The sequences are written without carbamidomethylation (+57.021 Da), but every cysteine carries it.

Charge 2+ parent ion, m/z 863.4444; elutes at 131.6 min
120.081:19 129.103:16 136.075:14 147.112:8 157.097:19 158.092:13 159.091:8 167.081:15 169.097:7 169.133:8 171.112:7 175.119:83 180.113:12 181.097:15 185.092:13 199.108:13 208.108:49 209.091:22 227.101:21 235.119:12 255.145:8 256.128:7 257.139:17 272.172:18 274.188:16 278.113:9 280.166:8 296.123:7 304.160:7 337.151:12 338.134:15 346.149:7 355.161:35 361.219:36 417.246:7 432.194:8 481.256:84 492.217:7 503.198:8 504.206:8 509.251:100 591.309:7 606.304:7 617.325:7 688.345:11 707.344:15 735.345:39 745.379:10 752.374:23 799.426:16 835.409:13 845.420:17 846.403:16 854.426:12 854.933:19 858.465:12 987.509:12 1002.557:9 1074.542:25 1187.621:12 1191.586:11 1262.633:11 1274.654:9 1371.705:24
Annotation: 158.092 = y1-NH3+ | 175.119 = y1+ | 208.108 = b2-H2O+ | 209.091 = b2-NH3+ | 304.160 = y2+ | 337.151 = b3-H2O+ | 338.134 = b3-NH3+ | 355.161 = b3+ | 417.246 = y3+ | 617.325 = y5+ | 745.379 = y6+ | 854.426 = p-H2O++ | 854.933 = p-NH3++ | 858.465 = y7+ | 987.509 = y8+ | 1074.542 = y9+ | 1187.621 = y10+ | 1274.654 = y11+ | 1371.705 = y12+
Best hit: QPEPSLSELQAEIER
Posterior probability: 0.99
Monoisotopic mass: 1724.8581 Da
Precursor error: +9.4 ppm
Explained intensity: 34%
Bonds covered: 11 of 14
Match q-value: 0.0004
Measured neutral mass: 1724.874 Da

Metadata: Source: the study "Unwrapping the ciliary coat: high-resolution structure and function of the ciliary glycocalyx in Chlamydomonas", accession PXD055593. The sample was prepared from Chlamydomonas reinhardtii. The study characterises the ciliary glycocalyx of Chlamydomonas reinhardtii, whose main component is the mucin-like glycoprotein FMG1B, using cryo-EM, cryo-ET and proteomics, and compares wild type with fmg1b and fmg1a-fmg1b mutants. The runs deposited here are in-source CID LC-MS/MS analyses of isolated cilia from the wild-type strain, used to identify N-glycosites of FMG1B. Sample conditions: strain: M32; genotype: wild type; material: isolated cilia. Enzyme: trypsin. The spectra come from Q Exactive HF, and fragmentation was by HCD.